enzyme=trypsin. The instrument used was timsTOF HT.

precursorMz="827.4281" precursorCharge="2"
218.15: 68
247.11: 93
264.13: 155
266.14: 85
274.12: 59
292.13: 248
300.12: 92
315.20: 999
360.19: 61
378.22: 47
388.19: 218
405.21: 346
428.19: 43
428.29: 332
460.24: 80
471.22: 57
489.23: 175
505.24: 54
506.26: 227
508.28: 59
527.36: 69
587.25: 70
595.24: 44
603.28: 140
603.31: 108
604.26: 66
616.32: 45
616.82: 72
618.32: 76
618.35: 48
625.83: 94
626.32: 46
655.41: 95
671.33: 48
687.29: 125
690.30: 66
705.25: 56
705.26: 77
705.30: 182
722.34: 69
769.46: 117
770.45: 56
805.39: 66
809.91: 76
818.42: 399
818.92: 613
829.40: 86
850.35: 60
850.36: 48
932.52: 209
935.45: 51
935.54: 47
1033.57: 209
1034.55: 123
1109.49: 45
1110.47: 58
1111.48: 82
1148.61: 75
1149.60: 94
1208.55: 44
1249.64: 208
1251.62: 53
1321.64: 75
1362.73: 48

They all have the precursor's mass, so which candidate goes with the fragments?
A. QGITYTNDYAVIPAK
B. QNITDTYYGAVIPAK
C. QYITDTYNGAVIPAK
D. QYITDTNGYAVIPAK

C
Matched b and y ions by option: 4 for A, 5 for B, 15 for C and 13 for D.

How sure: confident, 99%
Fragment matches:
218.15: y2
315.20: y3
428.29: y4
527.36: y5
655.41: y7
769.46: y8
932.52: y9
1033.57: y10
1148.61: y11
1249.64: y12
1362.73: y13
292.13: b2
405.21: b3
506.26: b4
722.34: b6
508.28: y10-18^2+
616.32: y12-18^2+
616.82: y12-17^2+
274.12: b2-18
388.19: b3-17
489.23: b4-17
603.28: b5-18
604.26: b5-17
705.30: b6-17
1109.49: b10-18
1110.47: b10-17
1208.55: b11-18
1321.64: b12-18
264.13: a2
818.42: p-18^2+
818.92: p-17^2+